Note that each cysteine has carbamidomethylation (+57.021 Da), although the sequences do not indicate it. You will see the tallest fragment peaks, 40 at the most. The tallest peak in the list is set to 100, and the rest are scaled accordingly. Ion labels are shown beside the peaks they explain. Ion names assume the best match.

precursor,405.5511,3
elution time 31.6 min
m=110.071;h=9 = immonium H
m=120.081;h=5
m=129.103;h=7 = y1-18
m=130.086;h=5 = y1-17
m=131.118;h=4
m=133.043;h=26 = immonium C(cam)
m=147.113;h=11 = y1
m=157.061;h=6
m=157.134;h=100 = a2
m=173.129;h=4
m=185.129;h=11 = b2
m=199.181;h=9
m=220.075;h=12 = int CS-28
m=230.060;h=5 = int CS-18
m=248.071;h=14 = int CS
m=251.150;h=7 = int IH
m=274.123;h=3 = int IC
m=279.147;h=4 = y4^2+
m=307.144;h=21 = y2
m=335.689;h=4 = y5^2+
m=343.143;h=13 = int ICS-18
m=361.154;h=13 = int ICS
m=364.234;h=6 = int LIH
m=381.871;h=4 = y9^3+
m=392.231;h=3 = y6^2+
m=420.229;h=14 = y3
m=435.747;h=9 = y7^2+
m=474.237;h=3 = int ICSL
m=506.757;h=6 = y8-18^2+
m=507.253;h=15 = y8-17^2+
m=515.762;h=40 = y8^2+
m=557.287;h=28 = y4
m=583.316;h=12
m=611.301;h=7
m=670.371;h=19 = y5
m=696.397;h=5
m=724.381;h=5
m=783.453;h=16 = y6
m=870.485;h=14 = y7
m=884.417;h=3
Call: AICSLIHLCK
Posterior probability: 99%
Calculated monoisotopic mass: 1213.6311 Da
Explained intensity: 88%
Cleavages seen: 9 of 9
Order not fixed by the main ion series: none

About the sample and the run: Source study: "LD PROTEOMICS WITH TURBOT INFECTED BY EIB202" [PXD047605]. Sample source (organism): Scophthalmus maximus. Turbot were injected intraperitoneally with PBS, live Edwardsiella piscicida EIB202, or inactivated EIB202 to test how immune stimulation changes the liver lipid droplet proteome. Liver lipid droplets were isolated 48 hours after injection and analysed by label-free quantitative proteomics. Peptides were produced with trypsin as the protease. Instrument = Q Exactive HF; fragmentation = HCD.